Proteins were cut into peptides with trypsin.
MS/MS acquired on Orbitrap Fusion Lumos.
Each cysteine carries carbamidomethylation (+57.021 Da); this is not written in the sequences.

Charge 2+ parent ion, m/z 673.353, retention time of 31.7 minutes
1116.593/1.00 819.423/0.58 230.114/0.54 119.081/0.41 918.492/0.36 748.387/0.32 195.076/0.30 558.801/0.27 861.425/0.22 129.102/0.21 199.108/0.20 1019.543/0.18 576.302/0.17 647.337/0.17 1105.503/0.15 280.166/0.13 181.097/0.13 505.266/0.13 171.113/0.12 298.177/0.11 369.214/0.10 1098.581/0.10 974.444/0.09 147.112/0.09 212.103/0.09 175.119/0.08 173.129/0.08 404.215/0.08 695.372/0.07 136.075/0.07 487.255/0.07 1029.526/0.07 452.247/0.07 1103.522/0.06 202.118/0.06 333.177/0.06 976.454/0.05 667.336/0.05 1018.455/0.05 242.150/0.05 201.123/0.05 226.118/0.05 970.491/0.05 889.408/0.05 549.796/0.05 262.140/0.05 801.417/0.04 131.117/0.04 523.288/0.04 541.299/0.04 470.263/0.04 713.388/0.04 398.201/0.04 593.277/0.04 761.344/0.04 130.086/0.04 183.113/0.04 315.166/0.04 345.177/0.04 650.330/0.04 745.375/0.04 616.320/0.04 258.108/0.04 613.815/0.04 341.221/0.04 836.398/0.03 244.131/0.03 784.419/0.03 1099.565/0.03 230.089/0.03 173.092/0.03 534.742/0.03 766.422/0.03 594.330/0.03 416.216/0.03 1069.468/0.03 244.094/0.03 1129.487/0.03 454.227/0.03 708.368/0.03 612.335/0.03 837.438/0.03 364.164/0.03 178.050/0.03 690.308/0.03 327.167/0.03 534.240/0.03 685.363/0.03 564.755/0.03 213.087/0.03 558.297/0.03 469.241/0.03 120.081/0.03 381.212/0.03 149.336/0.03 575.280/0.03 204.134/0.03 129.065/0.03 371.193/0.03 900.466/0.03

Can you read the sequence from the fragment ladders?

The precursor has m/z 673.353 and charge 2+, which gives a neutral mass of 1344.691 Da.

y ladder, read from the C-terminal end, beginning with water plus a proton (19.018):
y1 147.112: +128.094 = K
y2 262.140: +115.028 = D
y3 333.177: +71.037 = A
y4 404.215: +71.038 = A
y5 505.266: +101.051 = T
y6 576.302: +71.036 = A
y7 647.337: +71.035 = A
y8 748.387: +101.050 = T
y9 819.423: +71.036 = A
y10 918.492: +99.069 = V
y11 1019.543: +101.051 = T
y12 1116.593: +97.050 = P
What is left from the last y ion to MH+: 229.11 = possibly Q + T

Reading the b ions from the N-terminus, with a proton (1.007) as the start:
b2 230.114: +229.107 = possibly Q + T
b3 327.167: +97.053 = P

So far the sequence reads [229.107]PTVATAATAADK, with masses in place of the unread parts.

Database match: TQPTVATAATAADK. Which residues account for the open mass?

229.107 = TQ (calculated 229.106)
Total: 1344.689 Da calculated, 1344.691 Da from the precursor.

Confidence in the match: 99%
Annotation: {"1116.593": "y12", "819.423": "y9", "230.114": "b2", "918.492": "y10", "748.387": "y8", "558.801": "y12^2+", "129.102": "y1-18", "199.108": "int PT", "1019.543": "y11", "576.302": "y6", "647.337": "y7", "280.166": "int PTV-18", "181.097": "int PT-18", "505.266": "y5", "171.113": "int VA", "298.177": "int PTV", "369.214": "int PTVA", "1098.581": "y12-18", "147.112": "y1", "212.103": "b2-18", "173.129": "int TV-28", "404.215": "y4", "487.255": "y5-18", "202.118": "a2", "333.177": "y3", "201.123": "int TV", "226.118": "int QP", "549.796": "y12-18^2+", "262.140": "y2", "801.417": "y9-18", "541.299": "int PTVATA", "470.263": "int PTVAT", "130.086": "y1-17", "183.113": "int TV-18", "315.166": "y3-18", "345.177": "int TAAT", "258.108": "int AAD", "244.131": "y2-18", "1099.565": "y12-17", "173.092": "int AT", "327.167": "b3", "213.087": "b2-17"}